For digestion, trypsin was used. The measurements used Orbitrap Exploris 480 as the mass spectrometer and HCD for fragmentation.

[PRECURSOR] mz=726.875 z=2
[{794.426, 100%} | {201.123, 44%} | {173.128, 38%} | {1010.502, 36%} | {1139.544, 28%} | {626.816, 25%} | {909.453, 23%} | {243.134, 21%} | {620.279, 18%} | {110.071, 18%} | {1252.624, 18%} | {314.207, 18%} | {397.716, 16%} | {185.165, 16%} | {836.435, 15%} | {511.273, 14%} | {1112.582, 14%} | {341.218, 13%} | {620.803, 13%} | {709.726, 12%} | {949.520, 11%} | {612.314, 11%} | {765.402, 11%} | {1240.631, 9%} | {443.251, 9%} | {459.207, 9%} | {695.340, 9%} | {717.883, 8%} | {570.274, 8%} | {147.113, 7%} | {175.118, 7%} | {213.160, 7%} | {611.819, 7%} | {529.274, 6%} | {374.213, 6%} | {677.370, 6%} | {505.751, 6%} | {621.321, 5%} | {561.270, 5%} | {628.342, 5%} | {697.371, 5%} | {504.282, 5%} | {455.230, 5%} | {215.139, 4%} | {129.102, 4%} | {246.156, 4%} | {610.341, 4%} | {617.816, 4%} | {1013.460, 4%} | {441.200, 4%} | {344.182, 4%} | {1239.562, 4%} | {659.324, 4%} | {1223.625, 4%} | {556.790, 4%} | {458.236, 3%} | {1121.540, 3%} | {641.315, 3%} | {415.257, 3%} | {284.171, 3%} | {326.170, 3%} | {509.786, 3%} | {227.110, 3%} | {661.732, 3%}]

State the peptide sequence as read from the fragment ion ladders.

The precursor at m/z 726.875 with charge 2+ has a neutral mass of 1451.735 Da.

y ladder (C-terminus first), start = water + proton (19.018):
y1 175.118: +156.100 = R
y2 246.156: +71.038 = A
y3 374.213: +128.057 = Q
y4 511.273: +137.060 = H
y5 610.341: +99.068 = V
y6 697.371: +87.030 = S
y7 794.426: +97.055 = P
y8 909.453: +115.027 = D
y9 1010.502: +101.049 = T
y10 1139.544: +129.042 = E
y11 1252.624: +113.080 = L/I
From the last y ion to the intact peptide (MH+): 200.12 = a gap, perhaps L/I + S, or T + V

Reading from the N-terminal end, the b series starts at a proton (1.007):
b2 201.123: +200.116 = a gap, perhaps L/I + S, or T + V
b3 314.207: +113.084 = L/I
b4 443.251: +129.044 = E
b6 659.324: +216.073 = a gap, perhaps D + T, or E + S

From these steps alone: {200.116}LETDPSVHQAR. Any L could be I.

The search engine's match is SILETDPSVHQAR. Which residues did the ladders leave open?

- SI: calculated 200.116, observed 200.116
Whole peptide: calculated 1451.737 Da, measured 1451.735.

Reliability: confident
Peak labels:
* 110.071 = Imm-H
* 173.128 = a2
* 175.118 = y1
* 201.123 = b2
* 215.139 = int(LE-28)
* 243.134 = int(LE)
* 246.156 = y2
* 314.207 = b3
* 326.170 = int(LET-18)
* 344.182 = int(LET)
* 374.213 = y3
* 397.716 = y7^2+
* 415.257 = a4
* 443.251 = b4
* 455.230 = y8^2+
* 459.207 = int(LETD)
* 505.751 = y9^2+
* 511.273 = y4
* 561.270 = y10-18^2+
* 570.274 = y10^2+
* 610.341 = y5
* 617.816 = y11-18^2+
* 626.816 = y11^2+
* 641.315 = b6-18
* 659.324 = b6
* 697.371 = y6
* 794.426 = y7
* 909.453 = y8
* 1010.502 = y9
* 1121.540 = y10-18
* 1139.544 = y10
* 1252.624 = y11
Another precursor seems to contribute: VIQYLAHVASSHK [z=2] - y1 147.113, b2 213.160, y2 284.171, b3 341.218, y4 458.236, b4 504.282, y5 529.274, y6 628.342, y7 765.402, y8 836.435, y9 949.520, y10 1112.582